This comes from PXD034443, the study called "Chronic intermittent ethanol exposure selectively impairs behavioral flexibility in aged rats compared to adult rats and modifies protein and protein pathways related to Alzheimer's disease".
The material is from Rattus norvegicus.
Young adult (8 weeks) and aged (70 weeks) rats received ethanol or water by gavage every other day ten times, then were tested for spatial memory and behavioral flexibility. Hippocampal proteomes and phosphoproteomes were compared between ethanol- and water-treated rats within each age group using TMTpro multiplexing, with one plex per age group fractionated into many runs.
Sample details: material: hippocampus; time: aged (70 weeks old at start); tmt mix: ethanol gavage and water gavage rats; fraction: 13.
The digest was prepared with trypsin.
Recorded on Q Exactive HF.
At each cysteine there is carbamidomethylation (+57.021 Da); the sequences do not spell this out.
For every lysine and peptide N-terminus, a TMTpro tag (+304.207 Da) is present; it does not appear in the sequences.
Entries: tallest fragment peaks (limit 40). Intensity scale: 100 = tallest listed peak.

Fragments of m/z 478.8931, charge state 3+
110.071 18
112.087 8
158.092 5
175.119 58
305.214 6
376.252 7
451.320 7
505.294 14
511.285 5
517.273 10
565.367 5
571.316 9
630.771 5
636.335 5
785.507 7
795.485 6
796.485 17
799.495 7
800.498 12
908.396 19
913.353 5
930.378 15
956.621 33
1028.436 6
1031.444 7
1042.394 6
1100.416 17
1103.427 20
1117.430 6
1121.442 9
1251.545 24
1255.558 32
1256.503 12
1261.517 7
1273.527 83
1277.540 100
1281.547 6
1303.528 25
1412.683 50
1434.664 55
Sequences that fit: {"AEMMELNDR + a sodium ion in place of a proton (+21.982 Da) (site open)": "highly likely, 90%"}
Precursor neutral mass: 1433.657 Da
Ion assignments:
112.087	imm. R-NH3
158.092	y_1-NH3
175.119	y_1
305.214	cleaved tag
376.252	b_1
505.294	b_2
517.273	y_4
636.335	b_3
913.353	y_7-NH3
930.378	y_7
1042.394	y_8-NH3
1434.664	precursor